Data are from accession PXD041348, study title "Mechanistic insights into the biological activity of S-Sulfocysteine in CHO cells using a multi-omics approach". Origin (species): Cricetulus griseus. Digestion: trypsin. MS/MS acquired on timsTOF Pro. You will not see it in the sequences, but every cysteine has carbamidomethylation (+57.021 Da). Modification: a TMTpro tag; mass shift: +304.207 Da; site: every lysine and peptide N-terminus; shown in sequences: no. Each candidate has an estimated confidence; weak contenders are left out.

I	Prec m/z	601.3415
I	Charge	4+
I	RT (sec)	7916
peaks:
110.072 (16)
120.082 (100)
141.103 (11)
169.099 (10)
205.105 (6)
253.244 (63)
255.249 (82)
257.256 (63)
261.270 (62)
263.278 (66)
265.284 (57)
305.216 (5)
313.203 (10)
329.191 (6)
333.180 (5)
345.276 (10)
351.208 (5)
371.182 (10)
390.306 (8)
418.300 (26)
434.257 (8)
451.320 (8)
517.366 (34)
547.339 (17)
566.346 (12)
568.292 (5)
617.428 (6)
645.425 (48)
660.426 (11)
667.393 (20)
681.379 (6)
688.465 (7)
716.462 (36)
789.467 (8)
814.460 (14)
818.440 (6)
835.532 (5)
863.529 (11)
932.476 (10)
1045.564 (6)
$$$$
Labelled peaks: 568.292 y5 | 681.379 y6 | 818.440 y7 | 932.476 y8 | 1045.564 y9 | 434.257 b1 | 547.339 b2 | 660.426 b3 | 789.467 b4 | 110.072 immonium H | 305.216 cleaved tag
Matches: {"ELLESISPALLNHLQGHAR": "fairly high"}
Modifications: only the fixed ones | Elemental formula: C100[13C]7H177N29[15N]2O31 | Calculated mass: 2401.3402 Da | Precursor error: -1.4 ppm | Matched intensity: 11% | Bond coverage: 9 of 18